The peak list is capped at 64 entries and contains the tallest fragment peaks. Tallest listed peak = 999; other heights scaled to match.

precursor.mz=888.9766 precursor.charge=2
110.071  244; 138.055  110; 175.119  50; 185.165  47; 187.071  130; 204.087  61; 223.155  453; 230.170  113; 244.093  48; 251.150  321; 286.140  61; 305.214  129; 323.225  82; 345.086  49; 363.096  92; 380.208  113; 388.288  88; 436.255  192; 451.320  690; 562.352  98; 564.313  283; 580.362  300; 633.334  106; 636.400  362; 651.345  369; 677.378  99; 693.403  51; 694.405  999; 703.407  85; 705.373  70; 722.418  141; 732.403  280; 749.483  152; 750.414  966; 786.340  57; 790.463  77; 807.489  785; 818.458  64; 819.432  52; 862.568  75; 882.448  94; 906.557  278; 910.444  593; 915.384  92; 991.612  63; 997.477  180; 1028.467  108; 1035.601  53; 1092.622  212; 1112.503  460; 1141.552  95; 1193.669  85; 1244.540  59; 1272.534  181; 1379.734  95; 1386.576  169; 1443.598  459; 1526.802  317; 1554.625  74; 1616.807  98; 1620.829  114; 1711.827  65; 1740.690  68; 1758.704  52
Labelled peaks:
- 110.071: Imm-H
- 223.155: a_2
- 251.150: b_2
- 305.214: intact tag
- 380.208: b_3-H2O
- 451.320: y_1
- 562.352: y_2-NH3
- 636.400: y_3
- 749.483: y_4
- 786.340: b_7
- 862.568: y_5
- 915.384: b_8
- 991.612: y_6
- 1028.467: b_9
- 1141.552: b_10
- 1193.669: y_8
- 1379.734: y_10
- 1526.802: y_11
Putative peptide: HIFGESDELIGQK[+304.2071], 99%
Precursor error: +0.4 ppm
Matched intensity: 28%
Backbone bonds with an ion: 8 of 12
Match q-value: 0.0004

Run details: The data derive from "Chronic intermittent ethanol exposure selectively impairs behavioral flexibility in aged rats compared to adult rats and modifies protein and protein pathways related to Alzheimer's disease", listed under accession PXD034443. Organism(s): Rattus norvegicus. Experimental condition: material: hippocampus; time: young adult (8 weeks old at start); tmt mix: ethanol gavage and water gavage rats; fraction: 15. Enzyme: trypsin. Mass spectrometer used: Q Exactive HF.